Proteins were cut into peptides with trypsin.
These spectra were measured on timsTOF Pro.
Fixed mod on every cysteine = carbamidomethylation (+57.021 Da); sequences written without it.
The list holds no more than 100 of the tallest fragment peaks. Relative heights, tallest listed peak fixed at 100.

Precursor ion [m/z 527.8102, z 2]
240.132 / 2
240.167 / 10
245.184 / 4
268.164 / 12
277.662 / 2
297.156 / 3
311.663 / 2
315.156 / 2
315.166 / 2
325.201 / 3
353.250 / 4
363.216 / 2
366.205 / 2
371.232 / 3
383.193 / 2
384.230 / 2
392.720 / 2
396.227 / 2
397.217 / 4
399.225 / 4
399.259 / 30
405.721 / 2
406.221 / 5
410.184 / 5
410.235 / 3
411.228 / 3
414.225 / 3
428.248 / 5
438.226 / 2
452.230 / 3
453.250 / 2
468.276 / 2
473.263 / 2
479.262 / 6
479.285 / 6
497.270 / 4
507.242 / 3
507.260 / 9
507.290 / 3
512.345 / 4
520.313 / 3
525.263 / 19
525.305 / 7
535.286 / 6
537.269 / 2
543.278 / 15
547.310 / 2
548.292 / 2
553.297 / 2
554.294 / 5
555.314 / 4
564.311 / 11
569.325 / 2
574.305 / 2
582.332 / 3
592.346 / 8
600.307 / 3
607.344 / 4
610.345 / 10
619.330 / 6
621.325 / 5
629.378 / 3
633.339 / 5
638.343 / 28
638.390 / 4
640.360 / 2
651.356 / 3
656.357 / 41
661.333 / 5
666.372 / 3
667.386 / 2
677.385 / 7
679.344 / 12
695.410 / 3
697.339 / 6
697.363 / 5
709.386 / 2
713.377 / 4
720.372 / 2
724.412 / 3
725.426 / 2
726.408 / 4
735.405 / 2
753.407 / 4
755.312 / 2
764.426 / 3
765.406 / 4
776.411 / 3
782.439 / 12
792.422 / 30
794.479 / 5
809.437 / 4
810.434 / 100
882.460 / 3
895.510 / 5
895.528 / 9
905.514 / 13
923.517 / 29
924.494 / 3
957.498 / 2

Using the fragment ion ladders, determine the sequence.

A precursor at m/z 527.8102 with charge 2+ means a neutral mass of 1053.606 Da.

y-ion ladder, read starting at the C-terminus, from H2O plus a proton (19.018):
y2 245.184: +226.166 = a mass that would fit L/I + L/I
y4 399.259: +154.075 = tentatively G + P, order unknown
y5 512.345: +113.086 = L/I
From the end of the y ladder to the whole peptide (MH+): 542.27 = residues not identified by this step

b ladder as read from the N-terminus, with a proton (1.007) as the base:
b ion 315.166: +314.159 = tentatively K + W, order unknown
b ion 428.248: +113.082 = L/I
b ion 543.278: +115.030 = D
b ion 656.357: +113.079 = L/I
b ion 753.407: +97.050 = P
b ion 810.434: +57.027 = G
b ion 923.517: +113.083 = L/I
MH+ - H2O - last b ion: 113.09 = L/I

Partial sequence: [gap 314.159]LDLPGLL. L = Leu or Ile.

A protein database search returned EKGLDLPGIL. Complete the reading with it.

EKG accounts for the 314.159 gap (calc. 314.159).
Its calculated mass is 1053.607 Da, and the precursor gives 1053.606.

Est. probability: 99%
Peak annotations: b2-H2O at 240.132, y2 at 245.184, int LPG at 268.164, b3-H2O at 297.156, b3 at 315.166, int DLPG at 383.193, int GLDL at 399.225, y4 at 399.259, b8 2+ at 405.721, b4-H2O at 410.235, b4-NH3 at 411.228, b4 at 428.248, y5 at 512.345, b5-H2O at 525.263, b5 at 543.278, b6-H2O at 638.343, b6 at 656.357, b7-H2O at 735.405, b7 at 753.407, a8 at 782.439, b8-H2O at 792.422, b8 at 810.434, a9 at 895.528, b9-H2O at 905.514, b9 at 923.517